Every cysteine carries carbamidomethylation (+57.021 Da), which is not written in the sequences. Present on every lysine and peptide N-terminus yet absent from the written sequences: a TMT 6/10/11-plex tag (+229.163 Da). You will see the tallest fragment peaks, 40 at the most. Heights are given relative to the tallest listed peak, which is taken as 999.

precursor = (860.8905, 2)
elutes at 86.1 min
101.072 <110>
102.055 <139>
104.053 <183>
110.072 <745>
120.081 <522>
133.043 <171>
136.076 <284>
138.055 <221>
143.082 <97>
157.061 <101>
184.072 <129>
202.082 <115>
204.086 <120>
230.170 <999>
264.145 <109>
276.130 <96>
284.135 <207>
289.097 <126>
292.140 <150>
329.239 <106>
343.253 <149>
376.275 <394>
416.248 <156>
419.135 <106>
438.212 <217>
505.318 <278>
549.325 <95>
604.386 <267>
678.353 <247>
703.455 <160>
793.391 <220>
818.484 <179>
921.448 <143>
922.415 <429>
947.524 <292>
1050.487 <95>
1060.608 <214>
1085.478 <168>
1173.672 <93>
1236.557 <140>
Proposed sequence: WFDEDYPTPGHAG
Conf.: 99%
PTMs: only the fixed ones
Theoretical neutral mass: 1719.7732 Da
Intensity explained: 49%
Backbone bonds with an ion: 6 of 12
Protein match: Mucin 5AC, oligomeric mucus/gel-forming (A0A9L0SP35)
Order not shown by the fragments: F2-D3, E4-D5, P7-T8, P9-G10, H11-G13
Annotated peaks: 102.055: imm(E), 110.072: imm(H), 120.081: imm(F), 136.076: imm(Y), 230.170: whole tag, 284.135: y3, 292.140: int. PGH, 416.248: b1, 438.212: y5, 678.353: b3, 922.415: b5, 1085.478: b6

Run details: Biological source: Equus caballus. Sample details: material: saliva; mixed conditions: acute abdominal disease and healthy horses with pooled internal standard. Peptides were produced with trypsin as the protease. Instrument used: Q Exactive Plus.